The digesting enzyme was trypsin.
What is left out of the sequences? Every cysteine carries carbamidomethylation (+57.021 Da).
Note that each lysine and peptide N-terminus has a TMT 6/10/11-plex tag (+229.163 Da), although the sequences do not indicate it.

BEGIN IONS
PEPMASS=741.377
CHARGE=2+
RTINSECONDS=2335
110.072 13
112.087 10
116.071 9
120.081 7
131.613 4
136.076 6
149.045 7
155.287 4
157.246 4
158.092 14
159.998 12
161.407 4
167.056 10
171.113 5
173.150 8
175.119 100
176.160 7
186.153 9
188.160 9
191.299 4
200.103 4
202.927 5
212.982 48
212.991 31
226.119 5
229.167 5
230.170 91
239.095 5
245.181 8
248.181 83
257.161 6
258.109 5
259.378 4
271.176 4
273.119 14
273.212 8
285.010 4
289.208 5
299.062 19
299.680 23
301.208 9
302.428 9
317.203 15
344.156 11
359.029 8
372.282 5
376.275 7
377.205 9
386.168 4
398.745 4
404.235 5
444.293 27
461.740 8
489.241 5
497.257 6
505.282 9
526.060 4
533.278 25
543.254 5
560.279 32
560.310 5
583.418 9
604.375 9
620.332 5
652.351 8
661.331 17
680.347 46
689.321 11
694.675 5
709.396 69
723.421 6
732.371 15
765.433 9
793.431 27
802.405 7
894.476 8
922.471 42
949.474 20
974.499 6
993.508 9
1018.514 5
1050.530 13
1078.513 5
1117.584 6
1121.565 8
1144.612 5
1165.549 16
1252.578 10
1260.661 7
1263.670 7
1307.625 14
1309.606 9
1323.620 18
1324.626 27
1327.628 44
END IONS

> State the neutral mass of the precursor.
Multiplying (m/z − 1.00728) by 2 gives a neutral mass of 1480.739 Da.

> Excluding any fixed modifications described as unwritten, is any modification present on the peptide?
Modifications to report: none.

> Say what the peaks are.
{"R-NH3 immonium": 112.087, "F immonium": 120.081, "y1-NH3": 158.092, "y1": 175.119, "internal AGA": 200.103, "whole tag": 230.170, "internal EAG": 258.109, "y2-NH3": 273.119, "a1": 289.208, "b1": 317.203, "y3-NH3": 344.156, "b2": 404.235, "y5": 489.241, "a3": 505.282, "b3": 533.278, "y6-NH3": 543.254, "y6": 560.279, "a4": 652.351, "b4": 680.347, "y7": 689.321, "prec-H2O 2+": 732.371, "a5": 765.433, "b5": 793.431, "y8": 802.405, "a6": 894.476, "b6": 922.471, "y9": 949.474, "b7": 993.508, "b8": 1050.530, "y10": 1078.513, "b9": 1121.565, "y11": 1165.549, "b11": 1307.625}

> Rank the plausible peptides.
SSEFIEAGAADR (0.99)